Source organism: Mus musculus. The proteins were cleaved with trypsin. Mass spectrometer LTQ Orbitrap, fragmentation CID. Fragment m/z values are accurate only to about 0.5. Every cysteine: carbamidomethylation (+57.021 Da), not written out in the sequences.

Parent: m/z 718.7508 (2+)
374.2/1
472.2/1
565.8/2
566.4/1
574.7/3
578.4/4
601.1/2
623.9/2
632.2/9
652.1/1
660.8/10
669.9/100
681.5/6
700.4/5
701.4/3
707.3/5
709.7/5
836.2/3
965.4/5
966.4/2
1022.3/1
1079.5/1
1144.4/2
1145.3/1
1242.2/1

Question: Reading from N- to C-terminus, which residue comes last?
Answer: G, glycine.

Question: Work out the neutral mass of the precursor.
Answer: 1435.487 Da, which is the difference m/z − 1.00728 multiplied by 2.

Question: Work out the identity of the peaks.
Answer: 601.1 -> y6; 578.4 -> b7; 707.3 -> b8; 836.2 -> b9; 965.4 -> b10; 1022.3 -> b11; 1079.5 -> b12; 374.2 -> y5-H3PO4; 632.2 -> y7-H3PO4; 1144.4 -> y13-H3PO4; 574.7 -> b13-H3PO4++; 669.9 -> prec-H3PO4++; 709.7 -> prec-H2O++; 966.4 -> b10 isotope

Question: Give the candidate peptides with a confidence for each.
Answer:
* GHPSAGAEEEGGS[+79.9663]DG | 0.99

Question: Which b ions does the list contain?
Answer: b7, b8, b9, b10, b11 and b12.

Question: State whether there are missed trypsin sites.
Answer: No.